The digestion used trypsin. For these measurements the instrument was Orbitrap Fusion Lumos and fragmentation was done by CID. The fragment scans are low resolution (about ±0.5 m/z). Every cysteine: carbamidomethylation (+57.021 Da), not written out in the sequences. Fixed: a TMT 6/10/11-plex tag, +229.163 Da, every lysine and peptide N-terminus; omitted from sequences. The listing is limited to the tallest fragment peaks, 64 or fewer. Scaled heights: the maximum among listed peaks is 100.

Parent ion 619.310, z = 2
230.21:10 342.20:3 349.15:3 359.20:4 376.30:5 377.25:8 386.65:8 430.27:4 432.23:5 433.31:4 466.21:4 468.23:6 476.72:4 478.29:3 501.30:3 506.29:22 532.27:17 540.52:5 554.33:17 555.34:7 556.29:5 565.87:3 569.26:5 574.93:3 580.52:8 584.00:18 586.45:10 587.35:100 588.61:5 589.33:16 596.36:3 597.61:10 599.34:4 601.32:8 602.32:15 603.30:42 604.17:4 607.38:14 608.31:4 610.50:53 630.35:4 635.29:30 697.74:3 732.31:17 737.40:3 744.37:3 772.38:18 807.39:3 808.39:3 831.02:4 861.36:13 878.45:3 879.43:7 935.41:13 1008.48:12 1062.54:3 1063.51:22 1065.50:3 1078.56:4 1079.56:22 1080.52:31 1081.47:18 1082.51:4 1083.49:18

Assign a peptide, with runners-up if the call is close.
* FEEHYQR (0.99)

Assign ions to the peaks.
precursor-H2O++	610.50
y4	603.30
b3	635.29
b2	506.29
b6	1063.51
b4	772.38
y5	732.31
b6++	532.27
a3	607.38
y6	861.36
b5	935.41
b1	377.25
y3	466.21
y4 M+1	604.17
a4	744.37
a1	349.15
a2	478.29

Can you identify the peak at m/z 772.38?
The signal at m/z 772.38 corresponds to b4, namely the first 4 residues (FEEH), charge 1+.

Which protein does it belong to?
Sulfotransferase 1E1 (Sult1e1, P52844), residues 276 to 282 (other genes whose proteins hold it: 1).

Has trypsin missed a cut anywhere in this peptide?
Missed cleavages: none.